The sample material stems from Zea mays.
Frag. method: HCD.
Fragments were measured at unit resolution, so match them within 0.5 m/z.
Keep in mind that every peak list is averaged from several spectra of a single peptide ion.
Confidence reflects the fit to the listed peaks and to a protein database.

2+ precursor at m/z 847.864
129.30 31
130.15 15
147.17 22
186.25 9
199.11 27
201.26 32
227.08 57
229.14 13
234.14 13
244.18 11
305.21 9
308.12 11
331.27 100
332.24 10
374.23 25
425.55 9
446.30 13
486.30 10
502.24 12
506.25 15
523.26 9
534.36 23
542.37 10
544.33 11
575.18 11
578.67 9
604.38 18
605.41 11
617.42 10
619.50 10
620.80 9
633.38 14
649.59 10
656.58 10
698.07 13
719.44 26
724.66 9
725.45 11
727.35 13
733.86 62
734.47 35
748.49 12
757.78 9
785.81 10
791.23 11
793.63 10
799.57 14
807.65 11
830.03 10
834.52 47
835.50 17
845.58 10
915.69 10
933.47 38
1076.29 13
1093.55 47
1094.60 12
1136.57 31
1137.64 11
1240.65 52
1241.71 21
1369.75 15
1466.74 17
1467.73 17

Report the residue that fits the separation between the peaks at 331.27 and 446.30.
Gap of 115.03 observed, consistent with residue mass 115.03 for aspartate (D).

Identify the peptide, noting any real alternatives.
VEPEFC(cam)VDDSADPSK (prob. 99%)

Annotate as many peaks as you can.
129.30 -> y1-H2O; 147.17 -> y1; 201.26 -> a2; 229.14 -> b2; 234.14 -> y2; 331.27 -> y3; 446.30 -> y4; 604.38 -> y6; 620.80 -> y11 2+; 719.44 -> y7; 733.86 -> y13 2+; 834.52 -> y8; 835.50 -> y8 isotope; 933.47 -> y9; 1093.55 -> y10; 1094.60 -> y10 isotope; 1240.65 -> y11; 1241.71 -> y11 isotope; 1369.75 -> y12; 1466.74 -> y13; 1467.73 -> y13 isotope

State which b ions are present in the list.
b2.

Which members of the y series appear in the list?
y1, y2, y3, y4, y6, y7, y8, y9, y10, y11, y12 and y13.

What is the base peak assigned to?
The peak at m/z 331.27 is assigned to y3, which represents the last 3 residues (PSK), charge 1+.

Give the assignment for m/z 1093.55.
The peak at m/z 1093.55 comes from y10, that is, the last 10 residues (CVDDSADPSK), charge 1+.